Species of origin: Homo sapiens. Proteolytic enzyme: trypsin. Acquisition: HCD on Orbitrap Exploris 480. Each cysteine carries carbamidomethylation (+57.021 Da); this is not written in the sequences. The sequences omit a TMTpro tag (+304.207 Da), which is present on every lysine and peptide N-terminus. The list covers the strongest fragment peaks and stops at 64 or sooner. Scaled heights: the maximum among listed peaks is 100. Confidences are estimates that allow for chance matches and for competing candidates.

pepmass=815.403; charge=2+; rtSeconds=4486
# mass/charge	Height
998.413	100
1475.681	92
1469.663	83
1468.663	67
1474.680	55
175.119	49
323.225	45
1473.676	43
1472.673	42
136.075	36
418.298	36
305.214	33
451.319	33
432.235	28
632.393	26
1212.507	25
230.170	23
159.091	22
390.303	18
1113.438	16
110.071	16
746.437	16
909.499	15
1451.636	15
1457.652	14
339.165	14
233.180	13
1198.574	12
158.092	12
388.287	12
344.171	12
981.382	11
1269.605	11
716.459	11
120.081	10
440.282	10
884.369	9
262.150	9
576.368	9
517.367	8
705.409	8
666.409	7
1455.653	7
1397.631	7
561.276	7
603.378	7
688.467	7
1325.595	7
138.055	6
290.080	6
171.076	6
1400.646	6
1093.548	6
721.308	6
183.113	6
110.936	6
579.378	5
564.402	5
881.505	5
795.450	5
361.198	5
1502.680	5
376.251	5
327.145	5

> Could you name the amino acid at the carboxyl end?
R, arginine.

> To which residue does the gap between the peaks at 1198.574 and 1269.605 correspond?
The difference is 71.031, which corresponds to alanine (A), residue mass 71.037.

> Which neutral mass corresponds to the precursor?
A neutral mass of 1628.791 Da follows from (m/z − 1.00728) × 2.

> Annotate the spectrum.
136.075,imm. Y
158.092,y1-NH3+
159.091,imm. W
175.119,y1+
305.214,tag ion
344.171,y2-NH3+
361.198,y2+
390.303,a1+
418.298,b1+
432.235,y3+
517.367,b2+
561.276,y4+
632.393,b3+
721.308,y5+
746.437,b4+
881.505,a5+
884.369,y6+
909.499,b5+
981.382,y7-NH3+
998.413,y7+
1113.438,y8+
1198.574,b7+
1212.507,y9+
1269.605,b8+

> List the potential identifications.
{"LVDNYCEAWR": "secure"}